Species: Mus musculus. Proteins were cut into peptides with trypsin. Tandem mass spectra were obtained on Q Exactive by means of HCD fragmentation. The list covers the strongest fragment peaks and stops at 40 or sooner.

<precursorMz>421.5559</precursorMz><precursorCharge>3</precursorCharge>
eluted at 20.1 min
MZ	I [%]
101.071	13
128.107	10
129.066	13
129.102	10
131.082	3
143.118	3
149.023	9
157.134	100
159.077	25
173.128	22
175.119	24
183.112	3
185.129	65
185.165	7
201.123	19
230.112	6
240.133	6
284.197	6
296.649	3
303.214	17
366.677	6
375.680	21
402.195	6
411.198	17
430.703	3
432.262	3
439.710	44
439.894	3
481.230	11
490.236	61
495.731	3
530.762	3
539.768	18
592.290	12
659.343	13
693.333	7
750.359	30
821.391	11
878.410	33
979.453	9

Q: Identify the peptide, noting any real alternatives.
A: ALVTGAGTC(cam)EKR
Confidence in the match: confident

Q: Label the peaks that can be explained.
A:
157.13,a2
185.13,b2
490.24,y9^2
439.71,y8^2
878.41,y8
750.36,y6
159.08,int. TG
175.12,y1
173.13,int. VT-CO
375.68,y6^2
201.12,int. VT
539.77,y10^2
411.20,y7^2
303.21,y2
129.07,int. GA
101.07,int. GA-CO
592.29,y4
821.39,y7
481.23,y9-H2O^2
979.45,y9
693.33,y5
402.20,y7-H2O^2
366.68,y6-H2O^2
230.11,int. TGA
284.20,b3
430.70,y8-H2O^2
530.76,y10-H2O^2
131.08,int. TG-CO
183.11,int. VT-H2O
432.26,y3
296.65,y4^2

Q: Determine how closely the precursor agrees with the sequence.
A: Error +0.8 ppm vs. calculated m/z 421.5556.